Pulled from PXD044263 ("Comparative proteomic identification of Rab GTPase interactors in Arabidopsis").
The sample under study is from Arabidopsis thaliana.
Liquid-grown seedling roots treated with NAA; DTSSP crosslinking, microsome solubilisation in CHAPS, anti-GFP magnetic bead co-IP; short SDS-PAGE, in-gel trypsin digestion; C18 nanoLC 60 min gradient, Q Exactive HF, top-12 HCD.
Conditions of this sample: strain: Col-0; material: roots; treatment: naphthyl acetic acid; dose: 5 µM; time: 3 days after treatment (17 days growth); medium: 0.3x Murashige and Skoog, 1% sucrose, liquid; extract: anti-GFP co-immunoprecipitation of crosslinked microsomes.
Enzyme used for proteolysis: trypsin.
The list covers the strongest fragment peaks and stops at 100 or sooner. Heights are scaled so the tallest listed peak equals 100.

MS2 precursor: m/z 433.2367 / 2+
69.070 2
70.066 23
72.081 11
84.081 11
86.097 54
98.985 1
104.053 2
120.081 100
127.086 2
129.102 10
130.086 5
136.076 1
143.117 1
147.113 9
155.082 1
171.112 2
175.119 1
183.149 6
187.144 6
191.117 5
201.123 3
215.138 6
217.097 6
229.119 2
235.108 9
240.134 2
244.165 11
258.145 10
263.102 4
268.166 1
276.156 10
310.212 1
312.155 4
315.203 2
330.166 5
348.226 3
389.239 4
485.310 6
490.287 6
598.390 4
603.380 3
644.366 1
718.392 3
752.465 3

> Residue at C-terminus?
Residue: lysine (K).

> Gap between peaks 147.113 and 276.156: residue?
Difference 129.043, in line with glutamate (E) (residue mass 129.043).

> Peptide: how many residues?
Residue count: 7.

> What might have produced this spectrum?
FDITIEK
Reliability: very high

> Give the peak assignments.
immonium K-NH3: 84.081
immonium L/I: 86.097
immonium F: 120.081
y1-H2O: 129.102
y1-NH3: 130.086
y1: 147.113
internal IT-CO: 187.144
internal DI-CO: 201.123
internal IT: 215.138
internal DI: 229.119
a2: 235.108
y2-H2O: 258.145
b2: 263.102
y2: 276.156
internal DIT-H2O: 312.155
internal DIT: 330.166
y3: 389.239
y4: 490.287
y6: 718.392

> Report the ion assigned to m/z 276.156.
m/z 276.156 represents y2, namely the last 2 residues (EK), charge 1+.

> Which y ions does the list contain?
y1, y2, y3, y4 and y6.

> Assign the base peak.
m/z 120.081 = immonium F; the immonium ion of phenylalanine.

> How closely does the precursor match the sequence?
Error -0.5 ppm vs. calculated m/z 433.2369.